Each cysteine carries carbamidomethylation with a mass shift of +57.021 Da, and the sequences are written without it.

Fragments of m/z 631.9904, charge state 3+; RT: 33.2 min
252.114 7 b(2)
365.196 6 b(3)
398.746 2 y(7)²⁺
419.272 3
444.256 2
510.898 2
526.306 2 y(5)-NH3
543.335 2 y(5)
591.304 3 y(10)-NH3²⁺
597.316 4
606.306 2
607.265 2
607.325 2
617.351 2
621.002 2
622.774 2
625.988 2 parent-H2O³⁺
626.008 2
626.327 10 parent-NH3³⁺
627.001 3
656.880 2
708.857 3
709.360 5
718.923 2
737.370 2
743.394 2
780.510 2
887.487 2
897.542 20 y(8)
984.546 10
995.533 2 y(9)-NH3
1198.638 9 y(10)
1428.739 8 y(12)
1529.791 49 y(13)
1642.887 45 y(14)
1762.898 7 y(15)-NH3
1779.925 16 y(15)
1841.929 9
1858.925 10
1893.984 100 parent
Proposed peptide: NHITTEWDTPRPSARL
How sure: 0.99
Next best: none close
Monoisotopic mass: 1892.9493 Da; Matched intensity: 79%; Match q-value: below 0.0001; Neutral mass: 1892.949 Da; Stretches of unproven order: T5-E6, W7-D8, P10-R11, P12-L16

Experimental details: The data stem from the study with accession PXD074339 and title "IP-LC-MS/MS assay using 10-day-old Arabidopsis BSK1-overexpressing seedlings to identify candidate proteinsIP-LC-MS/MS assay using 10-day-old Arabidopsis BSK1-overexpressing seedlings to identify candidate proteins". Sampled organism(s): Arabidopsis thaliana. Sample conditions: material: seedlings; time: 10 days; extract: anti-GFP immunoprecipitation. The digesting enzyme was trypsin. Peptides were fragmented with CID and the spectra were recorded on timsTOF Pro.